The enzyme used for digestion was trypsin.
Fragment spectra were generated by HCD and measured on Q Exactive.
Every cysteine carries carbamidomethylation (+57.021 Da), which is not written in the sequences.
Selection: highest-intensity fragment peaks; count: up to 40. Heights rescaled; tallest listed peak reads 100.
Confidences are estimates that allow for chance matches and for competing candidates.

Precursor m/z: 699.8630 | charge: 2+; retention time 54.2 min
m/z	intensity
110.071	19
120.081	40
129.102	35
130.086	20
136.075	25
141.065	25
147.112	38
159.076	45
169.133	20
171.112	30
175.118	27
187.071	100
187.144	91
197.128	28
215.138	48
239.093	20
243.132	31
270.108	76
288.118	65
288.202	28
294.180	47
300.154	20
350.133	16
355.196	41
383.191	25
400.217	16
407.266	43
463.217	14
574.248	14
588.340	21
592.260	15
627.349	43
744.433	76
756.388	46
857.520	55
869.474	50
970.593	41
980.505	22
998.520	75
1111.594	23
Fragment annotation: 147.112 (y1 +K), 294.180 (y2 +F), 407.266 (y3 +L), 627.349 (y5 +GY), 756.388 (y6 +E), 869.474 (y7 +I), 998.520 (y8 +E), 1111.594 (y9 +I), 187.071 (b2 +GE), 288.118 (b3 +T), 129.102 (y1-H2O), 130.086 (y1-NH3), 980.505 (y8-H2O), 270.108 (b3-H2O), 383.191 (b4-H2O), 159.076 (a2), 187.144 (internal TI-CO), 197.128 (internal TI-H2O), 215.138 (internal TI), 243.132 (internal IE), 300.154 (internal IEG), 350.133 (internal EGY), 463.217 (internal IEGY), 120.081 (immonium F), 136.075 (immonium Y)
Peptide call: GETIEIEGYLFK - 0.99
Modified residues: none
Formula: C65H99N13O21
Monoisotopic mass: 1397.7078 Da
Matched intensity: 70%
Bonds covered: 9 of 11
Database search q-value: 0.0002
Order taken from the database: G1-E2, G8-Y9